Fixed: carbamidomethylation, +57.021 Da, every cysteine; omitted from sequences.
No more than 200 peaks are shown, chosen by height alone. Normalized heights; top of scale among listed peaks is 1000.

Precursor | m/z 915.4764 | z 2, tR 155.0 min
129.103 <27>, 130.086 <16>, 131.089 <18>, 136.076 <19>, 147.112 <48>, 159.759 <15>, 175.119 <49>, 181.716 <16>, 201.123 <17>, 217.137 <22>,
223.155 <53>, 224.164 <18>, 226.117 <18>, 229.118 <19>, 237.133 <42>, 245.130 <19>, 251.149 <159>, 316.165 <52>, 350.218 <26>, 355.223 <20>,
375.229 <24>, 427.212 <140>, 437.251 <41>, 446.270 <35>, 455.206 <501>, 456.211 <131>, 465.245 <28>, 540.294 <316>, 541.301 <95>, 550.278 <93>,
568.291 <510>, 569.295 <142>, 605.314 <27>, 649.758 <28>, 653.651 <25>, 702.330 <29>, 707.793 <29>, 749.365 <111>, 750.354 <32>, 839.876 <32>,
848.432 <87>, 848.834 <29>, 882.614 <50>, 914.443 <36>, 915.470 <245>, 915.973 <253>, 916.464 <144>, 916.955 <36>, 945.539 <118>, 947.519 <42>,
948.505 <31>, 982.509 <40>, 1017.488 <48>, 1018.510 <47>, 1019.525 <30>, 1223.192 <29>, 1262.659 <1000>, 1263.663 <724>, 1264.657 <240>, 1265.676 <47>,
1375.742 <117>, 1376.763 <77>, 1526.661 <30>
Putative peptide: MSVHLPFAVVGSTEEVK (99%)
Elemental formula: C82H132N20O25S | Calculated mass: 1828.9393 Da | Error: -0.6 ppm | Intensity explained: 81% | From protein: Septin-11 (SEPTIN11, Q9NVA2) | Residues: 228-244 | Organism: Homo sapiens
Ion assignments: 129.103 -> y1-H2O | 130.086 -> y1-NH3 | 147.112 -> y1 | 201.123 -> internal-EV-CO | 223.155 -> internal-HL-CO | 229.118 -> internal-EV | 237.133 -> internal-VH | 245.130 -> internal-PF | 251.149 -> internal-HL | 316.165 -> internal-PFA | 350.218 -> internal-VHL | 427.212 -> a4 | 437.251 -> internal-SVHL | 455.206 -> b4 | 456.211 -> b4 isotope | 465.245 -> y9-H2O++ | 540.294 -> a5 | 541.301 -> a5 isotope | 550.278 -> b5-H2O | 568.291 -> b5 | 569.295 -> b5 isotope | 605.314 -> y5 | 749.365 -> y7 | 848.432 -> y8 | 915.470 -> p++ | 915.973 -> p++ isotope | 982.509 -> b9 | 1262.659 -> y12 | 1263.663 -> y12 isotope | 1264.657 -> y12 2nd isotope | 1375.742 -> y13

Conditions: Sample species: Homo sapiens. Recorded for this sample: strain: K562; treatment: none (nuclear proteome); extract: nuclear extract, FASP digest; method: label-free, SAX fractionation; fraction: SAX pH 6. Note that fragmentation was by HCD.